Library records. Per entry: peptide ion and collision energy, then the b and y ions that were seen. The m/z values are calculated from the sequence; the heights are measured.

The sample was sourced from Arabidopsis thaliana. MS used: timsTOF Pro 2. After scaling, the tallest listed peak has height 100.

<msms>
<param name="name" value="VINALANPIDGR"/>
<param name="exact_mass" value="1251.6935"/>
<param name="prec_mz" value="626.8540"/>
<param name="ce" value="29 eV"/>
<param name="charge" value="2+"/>
<Mz>327.203 398.240 511.324 557.304 582.361 671.347 742.384 855.468 926.505 1040.548</Mz>
<i>26 100 42 69 45 21 62 53 16 8</i>
<annotation>"b(3)" "b(4)" "b(5)" "y(5)" "b(6)" "y(6)" "y(7)" "y(8)" "y(9)" "y(10)"</annotation>
</msms>

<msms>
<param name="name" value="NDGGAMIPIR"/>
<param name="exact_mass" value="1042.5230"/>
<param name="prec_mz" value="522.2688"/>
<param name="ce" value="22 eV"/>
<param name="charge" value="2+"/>
<Mz>230.077 288.203 385.256 415.157 498.340 546.198 629.380 700.417 757.439 814.460</Mz>
<i>36 23 41 100 51 9 70 19 37 50</i>
<annotation>"b(2)" "y(2)" "y(3)" "b(5)" "y(4)" "b(6)" "y(5)" "y(6)" "y(7)" "y(8)"</annotation>
</msms>

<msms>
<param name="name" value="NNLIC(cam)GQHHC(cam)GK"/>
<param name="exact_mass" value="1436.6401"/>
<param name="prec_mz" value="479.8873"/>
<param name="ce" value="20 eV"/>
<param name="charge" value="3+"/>
<Mz>342.177 364.165 412.185 469.219 492.200 501.224 548.742 605.284 662.306 823.363</Mz>
<i>17 22 66 100 67 66 99 63 50 28</i>
<annotation>"b(3)" "y(3)" "y(7)(2+)" "b(8)(2+)" "y(8)(2+)" "y(4)" "y(9)(2+)" "y(10)(2+)" "y(11)(2+)" "y(7)"</annotation>
</msms>

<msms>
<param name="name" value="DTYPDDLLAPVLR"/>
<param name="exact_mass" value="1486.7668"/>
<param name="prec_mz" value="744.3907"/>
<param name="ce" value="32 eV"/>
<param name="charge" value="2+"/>
<Mz>380.145 387.271 484.324 555.361 668.445 781.529 820.336 896.556 933.420 1011.583 1108.636</Mz>
<i>36 35 84 100 55 55 81 12 53 61 77</i>
<annotation>"b(3)" "y(3)" "y(4)" "y(5)" "y(6)" "y(7)" "b(7)" "y(8)" "b(8)" "y(9)" "y(10)"</annotation>
</msms>

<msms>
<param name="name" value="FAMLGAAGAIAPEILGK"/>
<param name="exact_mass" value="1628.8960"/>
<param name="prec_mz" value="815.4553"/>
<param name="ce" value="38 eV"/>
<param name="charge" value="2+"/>
<Mz>219.113 520.259 591.296 656.398 662.333 727.435 790.392 840.519 903.476 911.556 968.578 974.513 1039.615 1110.652 1167.673 1280.757</Mz>
<i>63 68 65 61 83 64 92 51 62 67 77 16 89 49 100 32</i>
<annotation>"b(2)" "b(5)" "b(6)" "y(6)" "b(7)" "y(7)" "b(9)" "y(8)" "b(10)" "y(9)" "y(10)" "b(11)" "y(11)" "y(12)" "y(13)" "y(14)"</annotation>
</msms>

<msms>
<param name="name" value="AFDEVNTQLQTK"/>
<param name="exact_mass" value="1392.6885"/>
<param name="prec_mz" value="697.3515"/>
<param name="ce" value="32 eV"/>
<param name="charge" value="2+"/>
<Mz>334.140 376.219 463.182 489.303 617.362 676.294 718.409 832.452 905.400 931.521 1018.484 1060.563 1175.590</Mz>
<i>61 39 59 43 36 55 45 100 42 61 43 5 46</i>
<annotation>"b(3)" "y(3)" "b(4)" "y(4)" "y(5)" "b(6)" "y(6)" "y(7)" "b(8)" "y(8)" "b(9)" "y(9)" "y(10)"</annotation>
</msms>